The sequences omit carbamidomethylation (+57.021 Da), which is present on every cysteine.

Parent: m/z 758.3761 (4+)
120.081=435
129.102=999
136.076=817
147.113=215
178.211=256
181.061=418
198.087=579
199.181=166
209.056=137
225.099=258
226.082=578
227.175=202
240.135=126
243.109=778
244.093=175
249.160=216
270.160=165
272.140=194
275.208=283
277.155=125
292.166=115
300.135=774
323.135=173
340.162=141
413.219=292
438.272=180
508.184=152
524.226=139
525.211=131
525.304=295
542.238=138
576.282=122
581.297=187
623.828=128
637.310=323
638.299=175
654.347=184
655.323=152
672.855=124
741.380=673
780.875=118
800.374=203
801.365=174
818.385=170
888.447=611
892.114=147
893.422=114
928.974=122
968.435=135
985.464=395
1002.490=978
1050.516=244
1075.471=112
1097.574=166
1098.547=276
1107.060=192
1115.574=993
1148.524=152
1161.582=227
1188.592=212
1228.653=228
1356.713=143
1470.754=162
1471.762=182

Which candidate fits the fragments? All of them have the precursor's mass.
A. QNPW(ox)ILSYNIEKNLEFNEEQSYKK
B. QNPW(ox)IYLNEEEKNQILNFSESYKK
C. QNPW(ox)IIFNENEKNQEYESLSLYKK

B, that is, QNPW(ox)IYLNEEEKNQILNFSESYKK.

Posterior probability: 99%
Interpreted peaks:
129.10 y1-H2O
1115.57 y9
1002.49 y8
136.08 imm(Y)
243.11 b2
300.14 internal-PW(ox)
741.38 y6
888.45 y7
226.08 b2-NH3
120.08 imm(F)
985.46 y8-NH3
637.31 b5-H2O
525.30 y4
413.22 internal-PW(ox)I
275.21 y2
1098.55 y9-NH3
225.10 b2-H2O
1050.52 y17++
1228.65 y10
249.16 internal-IY-CO
147.11 y1
1188.59 y19++
800.37 b6-H2O
227.18 internal-IL
272.14 internal-PW(ox)-CO
1107.06 y18++
654.35 y5
1471.76 y12 isotope
438.27 y3
244.09 internal-NE
638.30 b5-NH3
801.37 b6-NH3
323.14 b3-NH3
818.39 b6
1097.57 y9-H2O
199.18 internal-IL-CO
1470.75 y12
655.32 b5
1356.71 y11
340.16 b3
524.23 b4-H2O
542.24 b4
525.21 b4-NH3
277.16 internal-IY
928.97 y15++
576.28 internal-PW(ox)IY
780.88 b12++
292.17 internal-YK